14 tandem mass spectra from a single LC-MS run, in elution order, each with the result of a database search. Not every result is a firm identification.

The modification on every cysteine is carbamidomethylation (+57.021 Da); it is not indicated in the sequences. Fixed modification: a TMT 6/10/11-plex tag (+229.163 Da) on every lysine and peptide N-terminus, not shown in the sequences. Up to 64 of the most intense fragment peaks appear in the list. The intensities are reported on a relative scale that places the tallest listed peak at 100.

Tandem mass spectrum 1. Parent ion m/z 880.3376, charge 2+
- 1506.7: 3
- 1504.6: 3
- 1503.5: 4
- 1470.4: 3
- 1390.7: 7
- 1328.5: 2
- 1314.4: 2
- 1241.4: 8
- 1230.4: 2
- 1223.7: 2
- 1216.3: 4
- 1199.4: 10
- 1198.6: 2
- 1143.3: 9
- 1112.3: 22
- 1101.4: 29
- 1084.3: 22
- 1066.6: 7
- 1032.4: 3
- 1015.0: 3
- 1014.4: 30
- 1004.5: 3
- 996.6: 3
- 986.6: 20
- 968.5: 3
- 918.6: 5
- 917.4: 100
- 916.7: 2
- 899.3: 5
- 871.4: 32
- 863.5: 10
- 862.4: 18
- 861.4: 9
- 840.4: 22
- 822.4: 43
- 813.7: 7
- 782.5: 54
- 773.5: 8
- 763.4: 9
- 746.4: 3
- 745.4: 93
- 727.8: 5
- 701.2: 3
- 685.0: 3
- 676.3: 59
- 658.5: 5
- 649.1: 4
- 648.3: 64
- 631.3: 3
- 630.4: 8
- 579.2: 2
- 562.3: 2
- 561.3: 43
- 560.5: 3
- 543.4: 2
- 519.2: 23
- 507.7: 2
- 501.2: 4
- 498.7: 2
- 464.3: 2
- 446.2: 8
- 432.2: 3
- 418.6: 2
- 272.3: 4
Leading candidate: SEDDS(+79.97)PGDESCPR, very high, 99%
Calculated mass: 1758.6607 Da | Explained intensity: 69% | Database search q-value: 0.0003 | From protein: Lysosomal-trafficking regulator (LYST, Q99698) | Protein's organism: Homo sapiens | Order not shown by the fragments: S1-E2, P6-G7, P12-R13
Interpreted peaks: 272.3 (y2) | 432.2 (y3) | 446.2 (b2) | 501.2 (y4-H2O) | 519.2 (y4) | 543.4 (b3-H2O) | 561.3 (b3) | 562.3 (b3+i) | 630.4 (y5-H2O) | 648.3 (y5) | 649.1 (y5+i) | 676.3 (b4) | 745.4 (b5-H3PO4) | 746.4 (b5-H3PO4+i) | 763.4 (y6) | 871.4 (prec-H2O²⁺) | 917.4 (y8) | 918.6 (y8+i) | 1014.4 (b8-H3PO4) | 1084.3 (y9) | 1101.4 (y10-H3PO4) | 1112.3 (b8) | 1143.3 (b9-H3PO4) | 1199.4 (y10) | 1216.3 (y11-H3PO4) | 1230.4 (b10-H3PO4) | 1241.4 (b9) | 1314.4 (y11) | 1328.5 (b10) | 1470.4 (b11-H2O)

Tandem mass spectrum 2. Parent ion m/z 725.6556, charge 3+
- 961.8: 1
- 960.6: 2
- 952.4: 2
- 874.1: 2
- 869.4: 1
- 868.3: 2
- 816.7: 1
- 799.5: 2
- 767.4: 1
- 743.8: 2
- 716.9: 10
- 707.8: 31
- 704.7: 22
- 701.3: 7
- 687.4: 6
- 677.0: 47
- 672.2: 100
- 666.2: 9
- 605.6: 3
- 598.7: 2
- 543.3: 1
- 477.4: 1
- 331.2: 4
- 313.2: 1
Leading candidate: GAGQQQS(+79.97)QEMM(+15.99)EVDRR, low, 45%; or GAGQQQS(+79.97)QEM(+15.99)MEVDRR, low, 45%
These differ only in where the modification sits.
From protein: Protein phosphatase 1 regulatory subunit 7 (PPP1R7, Q15435) | Protein's organism: Homo sapiens
Interpreted peaks for the leading candidate: 331.2 (y2) | 605.6 (y9²⁺) | 743.8 (y11-H2O²⁺)

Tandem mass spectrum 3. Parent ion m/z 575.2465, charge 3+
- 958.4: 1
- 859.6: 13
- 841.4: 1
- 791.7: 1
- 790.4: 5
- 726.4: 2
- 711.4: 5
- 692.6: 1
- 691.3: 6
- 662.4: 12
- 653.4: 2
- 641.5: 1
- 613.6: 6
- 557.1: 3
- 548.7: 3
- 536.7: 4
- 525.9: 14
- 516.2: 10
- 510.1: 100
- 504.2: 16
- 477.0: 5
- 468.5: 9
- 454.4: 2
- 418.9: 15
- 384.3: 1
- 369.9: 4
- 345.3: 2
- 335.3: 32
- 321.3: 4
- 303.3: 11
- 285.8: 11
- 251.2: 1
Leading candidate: DRS(+79.97)VS(+79.97)VDSGEQR, very high, 98%
Calculated mass: 1722.7178 Da | Explained intensity: 34% | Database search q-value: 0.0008 | From protein: B-cell CLL/lymphoma 9-like protein (BCL9L, Q86UU0) | Protein's organism: Homo sapiens | Order not shown by the fragments: R2-S5, D7-E10, Q11-R12
Interpreted peaks: 285.8 (b3-H3PO4²⁺) | 303.3 (y2) | 345.3 (b1) | 418.9 (b5-H3PO4²⁺) | 468.5 (b6-H3PO4²⁺) | 525.9 (b7-H3PO4²⁺) | 662.4 (b10-H3PO4²⁺) | 691.3 (y6) | 711.4 (b10²⁺) | 790.4 (y7) | 859.6 (y8-H3PO4) | 958.4 (y9-H3PO4)

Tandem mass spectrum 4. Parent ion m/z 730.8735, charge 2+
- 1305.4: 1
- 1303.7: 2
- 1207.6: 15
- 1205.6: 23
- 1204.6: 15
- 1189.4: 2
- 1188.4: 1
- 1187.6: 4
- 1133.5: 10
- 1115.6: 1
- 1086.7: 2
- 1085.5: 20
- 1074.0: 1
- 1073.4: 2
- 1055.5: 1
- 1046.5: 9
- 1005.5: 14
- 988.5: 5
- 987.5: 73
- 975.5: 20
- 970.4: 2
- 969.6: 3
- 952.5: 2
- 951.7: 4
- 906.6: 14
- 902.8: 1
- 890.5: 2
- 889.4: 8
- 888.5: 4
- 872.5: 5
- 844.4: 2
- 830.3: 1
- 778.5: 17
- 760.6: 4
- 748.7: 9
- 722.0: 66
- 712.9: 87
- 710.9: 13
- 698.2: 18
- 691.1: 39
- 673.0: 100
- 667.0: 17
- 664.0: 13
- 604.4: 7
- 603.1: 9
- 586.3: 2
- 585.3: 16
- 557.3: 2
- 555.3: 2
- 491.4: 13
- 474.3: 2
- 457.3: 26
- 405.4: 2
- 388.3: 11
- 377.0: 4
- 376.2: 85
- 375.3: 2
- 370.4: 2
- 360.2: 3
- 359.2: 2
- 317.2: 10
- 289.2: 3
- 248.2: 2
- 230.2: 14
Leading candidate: SAS(+79.97)QSSLDK, very high, 99%
Calculated mass: 1459.7325 Da | Explained intensity: 49% | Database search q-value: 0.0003 | From protein: C-Jun-amino-terminal kinase-interacting protein 4 (SPAG9, O60271) | Protein's organism: Homo sapiens | Order not shown by the fragments: none
Interpreted peaks: 289.2 (a1) | 317.2 (b1) | 360.2 (a2) | 376.2 (y1) | 388.3 (b2) | 457.3 (b3-H3PO4) | 491.4 (y2) | 555.3 (b3) | 585.3 (b4-H3PO4) | 604.4 (y3) | 722.0 (prec-H2O²⁺) | 778.5 (y5) | 872.5 (b7-H3PO4) | 888.5 (y6-H2O) | 889.4 (y6-NH3) | 890.5 (y6-NH3+i) | 906.6 (y6) | 970.4 (b7) | 975.5 (y7-H3PO4) | 987.5 (b8-H3PO4) | 988.5 (b8-H3PO4+i) | 1046.5 (y8-H3PO4) | 1055.5 (y7-H2O) | 1085.5 (b8)

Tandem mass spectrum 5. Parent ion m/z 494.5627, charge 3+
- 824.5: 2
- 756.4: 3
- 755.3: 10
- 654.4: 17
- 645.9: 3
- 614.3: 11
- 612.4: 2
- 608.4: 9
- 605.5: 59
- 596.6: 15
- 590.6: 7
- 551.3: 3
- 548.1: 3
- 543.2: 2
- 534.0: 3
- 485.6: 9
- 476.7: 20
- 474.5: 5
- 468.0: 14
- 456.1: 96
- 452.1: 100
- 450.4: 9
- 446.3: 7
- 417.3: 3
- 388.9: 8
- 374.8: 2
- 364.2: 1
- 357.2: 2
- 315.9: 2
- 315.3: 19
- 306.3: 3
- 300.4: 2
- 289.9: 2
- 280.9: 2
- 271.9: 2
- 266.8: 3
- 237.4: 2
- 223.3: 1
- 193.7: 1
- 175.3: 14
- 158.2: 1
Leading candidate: RSSS(+79.97)FGNFDR, moderate, 70%; or RSS(+79.97)SFGNFDR, very low, 20%; or RS(+79.97)SSFGNFDR, very low, 10%
These differ only in where the modification sits.
From protein: SAM domain-containing protein SAMSN-1 (SAMSN1, Q9NSI8) | Protein's organism: Homo sapiens
Interpreted peaks for the leading candidate: 175.3 (y1) | 315.3 (b4-H3PO4²⁺) | 388.9 (b5-H3PO4²⁺) | 417.3 (b6-H3PO4²⁺) | 474.5 (b7-H3PO4²⁺) | 548.1 (b8-H3PO4²⁺) | 551.3 (y4) | 596.6 (b8²⁺) | 605.5 (b9-H3PO4²⁺) | 608.4 (y5) | 654.4 (b9²⁺) | 755.3 (y6) | 756.4 (y6+i) | 824.5 (y7-H3PO4)

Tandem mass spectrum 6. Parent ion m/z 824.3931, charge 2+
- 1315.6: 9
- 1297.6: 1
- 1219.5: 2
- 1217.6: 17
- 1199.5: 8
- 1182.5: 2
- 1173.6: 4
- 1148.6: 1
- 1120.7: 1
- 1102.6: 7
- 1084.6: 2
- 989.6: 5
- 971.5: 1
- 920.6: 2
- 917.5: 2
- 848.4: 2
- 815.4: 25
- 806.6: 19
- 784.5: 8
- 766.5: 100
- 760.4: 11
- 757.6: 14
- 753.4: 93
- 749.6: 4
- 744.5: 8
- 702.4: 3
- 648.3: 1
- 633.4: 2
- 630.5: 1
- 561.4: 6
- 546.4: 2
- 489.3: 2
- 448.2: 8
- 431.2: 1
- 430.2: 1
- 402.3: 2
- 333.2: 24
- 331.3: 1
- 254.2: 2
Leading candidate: TASGSS(+79.97)VTSLDGTR, high, 90%
Calculated mass: 1646.7715 Da | Explained intensity: 29% | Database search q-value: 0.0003 | From protein: Protein NDRG1 (NDRG1, Q92597) | Protein's organism: Homo sapiens | Order not shown by the fragments: G4-S5, S6-V7, T8-S9, G12-R14
Interpreted peaks: 331.3 (b1) | 333.2 (y3) | 402.3 (b2) | 448.2 (y4) | 489.3 (b3) | 561.4 (y5) | 633.4 (b5) | 702.4 (b6-H3PO4) | 749.6 (y7) | 815.4 (prec-H2O²⁺) | 917.5 (y9-H3PO4) | 989.6 (b9-H3PO4) | 1084.6 (y10-H2O) | 1148.6 (y12-H3PO4) | 1182.5 (b10-H2O) | 1217.6 (b11-H3PO4) | 1297.6 (b11-H2O) | 1315.6 (b11)

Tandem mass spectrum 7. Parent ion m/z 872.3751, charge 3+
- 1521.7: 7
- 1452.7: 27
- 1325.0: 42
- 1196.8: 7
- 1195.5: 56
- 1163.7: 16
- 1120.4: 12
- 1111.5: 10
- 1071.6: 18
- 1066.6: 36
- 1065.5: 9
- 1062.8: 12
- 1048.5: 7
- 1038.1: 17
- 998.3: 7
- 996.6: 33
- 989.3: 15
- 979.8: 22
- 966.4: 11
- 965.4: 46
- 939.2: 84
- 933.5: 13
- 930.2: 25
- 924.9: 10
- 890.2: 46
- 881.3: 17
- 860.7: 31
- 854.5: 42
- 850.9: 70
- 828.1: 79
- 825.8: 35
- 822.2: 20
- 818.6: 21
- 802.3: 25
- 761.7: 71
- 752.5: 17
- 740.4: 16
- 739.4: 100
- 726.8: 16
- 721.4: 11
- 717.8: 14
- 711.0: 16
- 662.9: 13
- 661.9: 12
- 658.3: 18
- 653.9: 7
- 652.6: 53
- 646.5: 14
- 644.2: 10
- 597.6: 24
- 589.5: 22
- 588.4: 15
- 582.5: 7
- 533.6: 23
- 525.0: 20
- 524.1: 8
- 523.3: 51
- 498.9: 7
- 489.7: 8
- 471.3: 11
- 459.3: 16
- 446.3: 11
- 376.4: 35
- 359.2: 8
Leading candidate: ESPDGSYTEEQS(+79.97)QESEM(+15.99)K, very high, 98%
Calculated mass: 2614.1035 Da | Explained intensity: 68% | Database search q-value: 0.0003 | From protein: Formin-binding protein 1 (FNBP1, Q96RU3) | Protein's organism: Homo sapiens | Order not shown by the fragments: P3-D4, G5-S6, Q13-E14
Interpreted peaks: 359.2 (b1) | 376.4 (y1) | 446.3 (b2) | 498.9 (y6²⁺) | 523.3 (y2) | 524.1 (y2+i) | 582.5 (y7²⁺) | 589.5 (b9-H2O²⁺) | 597.6 (y8-H3PO4²⁺) | 646.5 (y8²⁺) | 652.6 (y3) | 653.9 (b10-H2O²⁺) | 658.3 (b4) | 661.9 (y9-H3PO4²⁺) | 662.9 (b10²⁺) | 711.0 (y9²⁺) | 721.4 (y4-H2O) | 726.8 (b11²⁺) | 739.4 (y4) | 740.4 (y4+i) | 761.7 (b12-H3PO4²⁺) | 802.3 (b6) | 825.8 (y11²⁺ or b13-H3PO4²⁺) | 890.2 (b14-H3PO4²⁺) | 930.2 (b14-H2O²⁺) | 933.5 (b15-H3PO4²⁺) | 939.2 (b14²⁺) | 965.4 (b7) | 966.4 (b7+i) | 979.8 (y14²⁺) | 996.6 (y6) | 998.3 (b16-H3PO4²⁺) | 1038.1 (b16-H2O²⁺) | 1048.5 (b8-H2O) | 1065.5 (y7-H3PO4) | 1066.6 (b8) | 1071.6 (b17-H3PO4²⁺) | 1111.5 (b17-H2O²⁺) | 1163.7 (y7) | 1195.5 (b9) | 1452.7 (b11) | 1521.7 (b12-H3PO4)

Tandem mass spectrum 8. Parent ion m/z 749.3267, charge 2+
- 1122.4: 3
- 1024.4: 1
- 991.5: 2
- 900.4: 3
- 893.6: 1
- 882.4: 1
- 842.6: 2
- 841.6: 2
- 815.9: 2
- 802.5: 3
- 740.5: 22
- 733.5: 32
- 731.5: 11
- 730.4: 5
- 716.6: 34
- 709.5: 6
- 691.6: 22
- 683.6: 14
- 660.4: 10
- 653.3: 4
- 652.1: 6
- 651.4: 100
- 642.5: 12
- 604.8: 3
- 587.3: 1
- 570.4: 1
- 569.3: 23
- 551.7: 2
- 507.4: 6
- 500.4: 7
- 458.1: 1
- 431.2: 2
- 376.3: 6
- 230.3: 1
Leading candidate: SNS(+79.97)S(+79.97)PEMK, high, 85%; or S(+79.97)NSS(+79.97)PEMK, very low, 15%
These differ only in where the modification sits.
Calculated mass: 1496.6389 Da | Explained intensity: 24% | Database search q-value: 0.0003 | From protein: Serine/arginine repetitive matrix protein 2 (SRRM2, Q9UQ35) | Protein's organism: Homo sapiens | Order not shown by the fragments: S1-S3, P5-E6
Interpreted peaks for the leading candidate: 376.3 (y1) | 500.4 (b3-H3PO4) | 507.4 (y2) | 733.5 (y4) | 740.5 (prec-H2O²⁺) | 802.5 (y5-H3PO4) | 900.4 (y5) | 1024.4 (b7-H3PO4) | 1122.4 (b7)

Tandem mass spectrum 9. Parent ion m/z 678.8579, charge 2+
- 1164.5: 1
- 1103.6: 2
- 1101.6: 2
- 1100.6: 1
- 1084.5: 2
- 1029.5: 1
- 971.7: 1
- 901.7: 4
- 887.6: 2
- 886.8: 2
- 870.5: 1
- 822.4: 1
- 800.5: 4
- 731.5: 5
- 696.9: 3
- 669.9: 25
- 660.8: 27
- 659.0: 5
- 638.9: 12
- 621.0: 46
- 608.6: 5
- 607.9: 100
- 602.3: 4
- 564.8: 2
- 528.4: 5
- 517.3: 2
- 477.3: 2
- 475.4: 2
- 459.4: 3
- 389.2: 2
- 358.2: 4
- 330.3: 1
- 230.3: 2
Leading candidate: QTS(+79.97)ITQTIR, high, 95%
Calculated mass: 1355.7013 Da | Explained intensity: 20% | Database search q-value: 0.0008 | From protein: Inactive rhomboid protein 1 (RHBDF1, Q96CC6) | Protein's organism: Homo sapiens | Order not shown by the fragments: I4-T5, Q6-R9
Interpreted peaks: 358.2 (b1) | 459.4 (b2) | 517.3 (y4) | 528.4 (b3-H3PO4) | 669.9 (prec-H2O²⁺) | 731.5 (y6) | 800.5 (y7-H3PO4) | 822.4 (b5-H2O) | 870.5 (b6-H3PO4) | 901.7 (y8-H3PO4) | 971.7 (b7-H3PO4) | 1084.5 (b8-H3PO4)

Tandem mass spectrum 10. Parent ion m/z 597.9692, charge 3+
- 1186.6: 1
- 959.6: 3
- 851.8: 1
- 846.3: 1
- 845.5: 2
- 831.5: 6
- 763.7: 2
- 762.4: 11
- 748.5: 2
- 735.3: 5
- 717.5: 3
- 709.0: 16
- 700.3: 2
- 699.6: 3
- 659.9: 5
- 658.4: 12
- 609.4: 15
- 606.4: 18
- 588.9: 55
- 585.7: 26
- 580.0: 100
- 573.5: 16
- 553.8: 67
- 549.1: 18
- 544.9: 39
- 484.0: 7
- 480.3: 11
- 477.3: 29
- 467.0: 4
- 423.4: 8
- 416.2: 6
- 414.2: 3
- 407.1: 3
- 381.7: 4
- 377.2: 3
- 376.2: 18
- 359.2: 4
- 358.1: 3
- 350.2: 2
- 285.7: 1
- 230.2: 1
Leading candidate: YQLQS(+79.97)QEETK, very high, 99%
Calculated mass: 1790.8857 Da | Explained intensity: 58% | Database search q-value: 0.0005 | From protein: Neuron navigator 1 (NAV1, Q8NEY1) | Protein's organism: Homo sapiens | Order not shown by the fragments: Y1-L3, S5-Q6
Interpreted peaks: 358.1 (y1-H2O) | 359.2 (y1-NH3) | 376.2 (y1) | 377.2 (y1+i) | 381.7 (b4²⁺) | 416.2 (b5-H3PO4²⁺) | 467.0 (y6-H3PO4²⁺) | 477.3 (y2) | 480.3 (b6-H3PO4²⁺) | 544.9 (b7-H3PO4²⁺) | 580.0 (y7²⁺) | 606.4 (y3) | 609.4 (b8-H3PO4²⁺) | 658.4 (b8²⁺) | 659.9 (b9-H3PO4²⁺) | 709.0 (b9²⁺) | 735.3 (y4) | 762.4 (b4) | 831.5 (b5-H3PO4) | 1186.6 (b7)

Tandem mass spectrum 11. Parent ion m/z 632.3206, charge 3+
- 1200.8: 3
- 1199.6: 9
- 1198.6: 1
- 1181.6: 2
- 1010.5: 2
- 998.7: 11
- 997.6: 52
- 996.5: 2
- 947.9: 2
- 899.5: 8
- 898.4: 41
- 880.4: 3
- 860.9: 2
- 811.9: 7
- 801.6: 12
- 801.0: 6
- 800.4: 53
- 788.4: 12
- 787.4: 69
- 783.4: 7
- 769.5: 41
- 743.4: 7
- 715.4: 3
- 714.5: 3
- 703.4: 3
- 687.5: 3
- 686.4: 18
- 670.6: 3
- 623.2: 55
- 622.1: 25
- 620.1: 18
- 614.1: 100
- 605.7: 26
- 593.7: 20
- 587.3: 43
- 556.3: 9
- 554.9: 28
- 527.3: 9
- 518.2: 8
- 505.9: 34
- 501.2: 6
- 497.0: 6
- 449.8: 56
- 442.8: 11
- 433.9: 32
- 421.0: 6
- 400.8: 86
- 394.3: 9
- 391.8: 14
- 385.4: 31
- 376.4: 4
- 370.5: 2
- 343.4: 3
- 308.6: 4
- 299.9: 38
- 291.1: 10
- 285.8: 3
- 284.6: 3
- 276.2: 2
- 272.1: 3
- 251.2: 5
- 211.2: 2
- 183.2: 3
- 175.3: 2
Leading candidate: IEDVTPIPSDS(+79.97)TRR, moderate, 75%; or IEDVTPIPSDST(+79.97)RR, very low, 20%
These differ only in where the modification sits.
From protein: Small ribosomal subunit protein uS11 (RPS14, P62263) | Protein's organism: Homo sapiens
Interpreted peaks for the leading candidate: 251.2 (y4-H3PO4²⁺) | 308.6 (y5-H3PO4²⁺) | 343.4 (b1) | 394.3 (b5²⁺) | 400.8 (y7-H3PO4²⁺) | 442.8 (b6²⁺ or y12-H3PO4³⁺) | 449.8 (y7²⁺) | 501.2 (y4-H3PO4) | 505.9 (y9-H3PO4²⁺ or y8²⁺) | 554.9 (y9²⁺) | 556.3 (y10-H3PO4²⁺) | 587.3 (b3) | 605.7 (y10²⁺ or y11-H3PO4²⁺) | 686.4 (b4) | 687.5 (b4+i) | 769.5 (b5-H2O) | 787.4 (b5) | 788.4 (b5+i) | 800.4 (y7-H3PO4) | 811.9 (b13-H3PO4²⁺) | 880.4 (y7-H2O) | 898.4 (y7) | 899.5 (y7+i) | 997.6 (b7) | 998.7 (b7+i) | 1010.5 (y9-H3PO4) | 1181.6 (b9)

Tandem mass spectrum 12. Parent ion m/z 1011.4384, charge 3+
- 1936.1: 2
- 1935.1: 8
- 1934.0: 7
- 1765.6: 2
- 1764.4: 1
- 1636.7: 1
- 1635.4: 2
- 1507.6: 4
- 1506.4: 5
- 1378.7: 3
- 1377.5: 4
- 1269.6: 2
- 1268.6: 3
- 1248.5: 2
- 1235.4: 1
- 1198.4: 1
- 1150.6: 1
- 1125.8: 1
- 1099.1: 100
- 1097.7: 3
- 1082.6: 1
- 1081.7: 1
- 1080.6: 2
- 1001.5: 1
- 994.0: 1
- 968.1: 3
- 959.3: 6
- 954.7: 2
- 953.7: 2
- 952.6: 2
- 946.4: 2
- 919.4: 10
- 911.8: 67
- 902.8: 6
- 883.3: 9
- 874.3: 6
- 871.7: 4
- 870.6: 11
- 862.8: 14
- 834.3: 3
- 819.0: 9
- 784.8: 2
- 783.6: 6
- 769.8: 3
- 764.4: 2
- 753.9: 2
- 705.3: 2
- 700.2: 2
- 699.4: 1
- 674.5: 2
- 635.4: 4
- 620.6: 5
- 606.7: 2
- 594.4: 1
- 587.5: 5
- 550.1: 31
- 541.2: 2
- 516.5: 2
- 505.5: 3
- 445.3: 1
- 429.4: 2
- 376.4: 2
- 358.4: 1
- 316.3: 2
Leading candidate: QASASYDS(+79.97)EEEEEGLPMSYDEK, high, 90%; or QASASY(+79.97)DSEEEEEGLPMSYDEK, very low, 5%
These differ only in where the modification sits.
Calculated mass: 3031.2935 Da | Explained intensity: 50% | From protein: Bromodomain-containing protein 3 (BRD3, Q15059) | Protein's organism: Homo sapiens | Order not shown by the fragments: Q1-A2, S3-A4, S5-E10, P16-M17, E21-K22
Interpreted peaks for the leading candidate: 429.4 (b2) | 505.5 (y2) | 550.1 (y7²⁺) | 587.5 (b4) | 606.7 (y8²⁺) | 620.6 (y3) | 769.8 (b12-H3PO4²⁺) | 783.6 (y4) | 784.8 (y4+i) | 834.3 (b13-H3PO4²⁺) | 862.8 (b14-H3PO4²⁺) | 870.6 (y5) | 871.7 (y5+i) | 883.3 (b13²⁺) | 911.8 (b14²⁺) | 919.4 (b15-H3PO4²⁺) | 959.3 (b15-H2O²⁺) | 1080.6 (y7-H2O) | 1081.7 (y7-H2O+i) | 1268.6 (y9) | 1269.6 (y9+i) | 1377.5 (b10) | 1934.0 (b16-H3PO4)

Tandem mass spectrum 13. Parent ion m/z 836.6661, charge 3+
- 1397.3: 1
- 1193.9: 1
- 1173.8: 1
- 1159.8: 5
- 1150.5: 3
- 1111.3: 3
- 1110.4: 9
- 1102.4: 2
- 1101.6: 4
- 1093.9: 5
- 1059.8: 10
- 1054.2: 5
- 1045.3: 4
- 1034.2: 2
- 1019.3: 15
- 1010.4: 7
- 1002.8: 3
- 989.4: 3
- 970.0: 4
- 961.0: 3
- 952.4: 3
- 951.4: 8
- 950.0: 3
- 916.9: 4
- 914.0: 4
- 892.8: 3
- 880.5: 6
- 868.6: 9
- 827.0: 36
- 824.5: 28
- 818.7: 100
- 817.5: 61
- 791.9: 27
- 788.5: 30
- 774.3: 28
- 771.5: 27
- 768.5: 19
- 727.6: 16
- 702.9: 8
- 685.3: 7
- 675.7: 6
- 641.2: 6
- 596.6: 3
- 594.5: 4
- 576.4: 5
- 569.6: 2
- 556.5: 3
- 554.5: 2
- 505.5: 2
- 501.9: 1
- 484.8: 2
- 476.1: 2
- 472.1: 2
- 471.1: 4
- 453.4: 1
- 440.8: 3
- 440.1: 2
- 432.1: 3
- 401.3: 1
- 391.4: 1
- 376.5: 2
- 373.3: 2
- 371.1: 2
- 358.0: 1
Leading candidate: GGSYSQAACSDS(+79.97)AQGS(+79.97)DVSLTA, very low, 25%; or GGSYSQAACS(+79.97)DSAQGS(+79.97)DVSLTA, very low, 20%
These differ only in where the modification sits.
Interpreted peaks for the leading candidate: 373.3 (y4-H2O) | 576.4 (b4-H2O) | 594.5 (b4) | 727.6 (b13-H3PO4²⁺) | 868.6 (b15²⁺) | 880.5 (b7) | 951.4 (b8) | 961.0 (b17-H3PO4²⁺) | 1054.2 (b19-H3PO4²⁺) | 1059.8 (b18²⁺) | 1093.9 (b19-H2O²⁺) | 1110.4 (b20-H3PO4²⁺) | 1150.5 (b20-H2O²⁺)

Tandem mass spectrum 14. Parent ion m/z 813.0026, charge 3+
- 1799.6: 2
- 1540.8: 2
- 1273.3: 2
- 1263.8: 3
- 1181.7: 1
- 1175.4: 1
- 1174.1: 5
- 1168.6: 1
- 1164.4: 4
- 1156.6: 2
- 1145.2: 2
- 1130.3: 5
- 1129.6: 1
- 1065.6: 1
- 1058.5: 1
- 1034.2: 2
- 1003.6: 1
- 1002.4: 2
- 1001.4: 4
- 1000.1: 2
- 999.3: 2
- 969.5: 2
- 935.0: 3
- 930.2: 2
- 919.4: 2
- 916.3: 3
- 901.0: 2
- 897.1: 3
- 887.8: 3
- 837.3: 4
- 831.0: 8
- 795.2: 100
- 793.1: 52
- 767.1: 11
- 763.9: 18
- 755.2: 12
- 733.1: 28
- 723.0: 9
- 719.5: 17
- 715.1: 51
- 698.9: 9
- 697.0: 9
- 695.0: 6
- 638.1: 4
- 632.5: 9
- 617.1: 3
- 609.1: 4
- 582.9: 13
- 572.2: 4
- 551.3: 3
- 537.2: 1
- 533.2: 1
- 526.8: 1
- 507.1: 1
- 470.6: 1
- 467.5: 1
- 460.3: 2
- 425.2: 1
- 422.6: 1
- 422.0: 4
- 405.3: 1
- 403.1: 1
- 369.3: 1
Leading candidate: VGWFPANYVEEDYSEY(+79.97)C, low, 55%; or VGWFPANYVEEDYS(+79.97)EYC, very low, 35%
These differ only in where the modification sits.
From protein: Proto-oncogene vav (VAV1, P15498) | Protein's organism: Homo sapiens
Interpreted peaks for the leading candidate: 422.0 (y2) | 572.2 (b3) | 582.9 (b8²⁺) | 632.5 (b9²⁺) | 638.1 (y4) | 697.0 (b10²⁺) | 719.5 (b4) | 916.3 (y6) | 935.0 (b14-H2O²⁺) | 1001.4 (b7) | 1002.4 (b7+i) | 1164.4 (b8) | 1174.1 (y8) | 1263.8 (b9) | 1273.3 (y9) | 1799.6 (b13)

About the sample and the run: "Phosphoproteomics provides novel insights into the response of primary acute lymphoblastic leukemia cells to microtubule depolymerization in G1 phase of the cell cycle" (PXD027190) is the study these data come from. This one is from Homo sapiens. Conditions of this sample: strain: ALL-5 primary acute lymphoblastic leukemia cells; material: cells (G1 phase, elutriated); health: acute lymphoblastic leukemia; medium: Iscove's Modified Dulbecco's Medium with supplements; extract: phosphopeptide enriched (TiO2 and Fe-NTA). The sample was digested using trypsin. The peptides were measured on Orbitrap Fusion Lumos. The fragment scans are low resolution (about ±0.5 m/z).